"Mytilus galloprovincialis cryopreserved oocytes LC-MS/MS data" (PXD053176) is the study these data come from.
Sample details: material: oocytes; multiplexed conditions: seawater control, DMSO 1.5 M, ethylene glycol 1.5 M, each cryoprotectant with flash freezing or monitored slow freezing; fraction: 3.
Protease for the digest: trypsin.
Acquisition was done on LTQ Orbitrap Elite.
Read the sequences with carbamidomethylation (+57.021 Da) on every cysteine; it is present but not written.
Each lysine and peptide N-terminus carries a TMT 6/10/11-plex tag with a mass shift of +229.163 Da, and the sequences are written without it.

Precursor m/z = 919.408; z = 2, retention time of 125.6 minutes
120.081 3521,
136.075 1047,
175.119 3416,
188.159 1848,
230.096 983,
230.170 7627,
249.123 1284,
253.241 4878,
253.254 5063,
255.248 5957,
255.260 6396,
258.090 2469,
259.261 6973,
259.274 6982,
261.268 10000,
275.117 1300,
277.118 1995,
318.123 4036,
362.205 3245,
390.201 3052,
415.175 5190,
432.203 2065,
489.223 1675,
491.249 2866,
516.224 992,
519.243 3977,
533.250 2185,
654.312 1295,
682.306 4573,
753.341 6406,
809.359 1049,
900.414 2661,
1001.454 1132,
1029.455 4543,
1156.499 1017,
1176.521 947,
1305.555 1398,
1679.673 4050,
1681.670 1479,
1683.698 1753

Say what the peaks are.
tag ion 230.17
b4 753.34
y3-NH3 415.18
b3 682.31
b6 1029.46
y2-NH3 318.12
b2 519.24
imm(F) 120.08
y1 175.12
a1 362.21
b1 390.20
a2 491.25
b5 900.41
internal PC 258.09
y4 533.25
y3 432.20
internal FE 277.12
b8 1305.56
a3 654.31
internal FE-CO 249.12
a6 1001.45
y6 809.36
imm(Y) 136.08
y9 1156.50
y4-NH3 516.22
internal PC-CO 230.10
b7 1176.52

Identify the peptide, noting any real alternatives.
CEYAFEFETPCR [very high]

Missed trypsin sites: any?
No, none.

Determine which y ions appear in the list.
y1, y3, y4, y6 and y9.

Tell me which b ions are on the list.
b1, b2, b3, b4, b5, b6, b7 and b8.

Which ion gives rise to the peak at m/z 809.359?
Assignment for m/z 809.359: y6, i.e. the last 6 residues (FETPCR), charge 1+.